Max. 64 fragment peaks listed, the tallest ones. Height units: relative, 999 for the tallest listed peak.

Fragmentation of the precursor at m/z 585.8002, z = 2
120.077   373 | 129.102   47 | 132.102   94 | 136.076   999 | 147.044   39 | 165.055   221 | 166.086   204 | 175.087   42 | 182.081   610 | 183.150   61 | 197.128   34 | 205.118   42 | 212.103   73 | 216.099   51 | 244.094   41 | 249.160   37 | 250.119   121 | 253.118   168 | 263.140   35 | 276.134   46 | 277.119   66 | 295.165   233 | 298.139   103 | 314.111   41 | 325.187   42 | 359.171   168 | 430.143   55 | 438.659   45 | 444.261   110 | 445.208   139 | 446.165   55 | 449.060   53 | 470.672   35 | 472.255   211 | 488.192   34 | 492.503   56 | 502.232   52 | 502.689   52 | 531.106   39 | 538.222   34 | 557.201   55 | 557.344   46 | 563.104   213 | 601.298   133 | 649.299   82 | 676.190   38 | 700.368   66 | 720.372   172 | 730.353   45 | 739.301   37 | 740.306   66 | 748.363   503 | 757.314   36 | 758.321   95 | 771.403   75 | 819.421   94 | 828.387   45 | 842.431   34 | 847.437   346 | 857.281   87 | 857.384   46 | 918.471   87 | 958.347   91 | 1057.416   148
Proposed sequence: FPAEFGVVAAY
Confidence in the match: 0.99
Explained intensity: 45%; Cleavages seen: 6 of 10; Organism: Homo sapiens; Order taken from the database: F1-E4, F5-G6
Interpreted peaks: Y immonium (136.076); y1 (182.081); b7 (748.363); b8 (847.437); a7 (720.372); y2 (253.118); b4 (445.208); int(PAEFGV) (601.298); int(PAE) (298.139); b9 (918.471); b6 (649.299); int(PAEFG) (502.232); b7-H2O (730.353)

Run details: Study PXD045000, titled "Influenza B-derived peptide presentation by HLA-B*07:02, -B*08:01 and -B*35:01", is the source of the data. Sample: Homo sapiens. Experimental condition: strain: C1R.B*35:01; material: B-lymphoblastoid cells; genotype: transfected with HLA-B*35:01; treatment: uninfected; extract: HLA class I peptides immunopurified with W6/32 antibody; fraction: pool 2. Peptides analyzed as is, no protease digest. Spectra from Q Exactive.